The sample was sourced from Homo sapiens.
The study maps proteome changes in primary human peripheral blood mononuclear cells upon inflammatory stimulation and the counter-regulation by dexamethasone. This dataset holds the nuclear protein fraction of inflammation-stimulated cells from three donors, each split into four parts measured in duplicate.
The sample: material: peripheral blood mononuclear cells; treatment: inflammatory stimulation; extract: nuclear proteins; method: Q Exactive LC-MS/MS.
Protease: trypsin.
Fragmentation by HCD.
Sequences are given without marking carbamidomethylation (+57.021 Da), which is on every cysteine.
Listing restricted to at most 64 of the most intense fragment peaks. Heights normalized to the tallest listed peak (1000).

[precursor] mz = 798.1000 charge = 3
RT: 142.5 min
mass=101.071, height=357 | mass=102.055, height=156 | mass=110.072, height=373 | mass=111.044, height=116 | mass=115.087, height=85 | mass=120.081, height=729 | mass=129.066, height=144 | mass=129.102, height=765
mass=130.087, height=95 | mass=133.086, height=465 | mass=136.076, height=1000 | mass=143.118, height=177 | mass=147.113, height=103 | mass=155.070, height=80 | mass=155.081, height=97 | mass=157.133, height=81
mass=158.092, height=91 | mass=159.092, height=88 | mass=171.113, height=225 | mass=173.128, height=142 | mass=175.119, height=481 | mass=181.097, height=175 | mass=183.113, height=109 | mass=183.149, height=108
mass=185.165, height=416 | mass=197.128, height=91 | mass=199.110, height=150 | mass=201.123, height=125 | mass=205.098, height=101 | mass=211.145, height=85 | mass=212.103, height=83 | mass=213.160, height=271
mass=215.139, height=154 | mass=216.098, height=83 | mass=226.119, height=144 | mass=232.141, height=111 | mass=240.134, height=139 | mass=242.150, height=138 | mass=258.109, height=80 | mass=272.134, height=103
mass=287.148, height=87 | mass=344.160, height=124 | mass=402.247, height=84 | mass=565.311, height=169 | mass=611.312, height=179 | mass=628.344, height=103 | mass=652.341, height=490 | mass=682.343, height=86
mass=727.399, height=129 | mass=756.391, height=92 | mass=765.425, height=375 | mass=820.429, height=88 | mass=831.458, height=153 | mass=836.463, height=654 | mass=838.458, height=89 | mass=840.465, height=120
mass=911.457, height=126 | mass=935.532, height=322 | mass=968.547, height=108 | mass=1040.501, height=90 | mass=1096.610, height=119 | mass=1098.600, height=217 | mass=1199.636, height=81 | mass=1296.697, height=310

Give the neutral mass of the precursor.
2391.278 Da = 3 × (m/z − 1.00728).

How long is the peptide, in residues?
Length: 20 residues.

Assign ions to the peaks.
* 101.071 = imm Q
* 102.055 = imm E
* 136.076 = imm Y
* 143.118 = int. VA-CO
* 158.092 = y1-NH3
* 171.113 = int. VA
* 173.128 = int. LS-CO
* 175.119 = y1
* 181.097 = int. PT-H2O
* 183.113 = int. LS-H2O
* 185.165 = a2
* 199.110 = int. PT
* 201.123 = int. LS
* 213.160 = b2
* 226.119 = int. QP
* 242.150 = int. LQ
* 258.109 = int. QE
* 272.134 = y2-NH3
* 402.247 = y3
* 565.311 = y4
* 652.341 = y5
* 727.399 = b6
* 765.425 = y6
* 836.463 = y7
* 935.532 = y8
* 968.547 = b8
* 1096.610 = b9
* 1098.600 = y9
* 1199.636 = y10
* 1296.697 = y11

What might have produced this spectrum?
VLEKQELQQPTYVALSYINR
Reliability: 0.99
Other candidates: nothing close

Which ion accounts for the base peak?
Identity of m/z 136.076: imm Y - the immonium ion of tyrosine.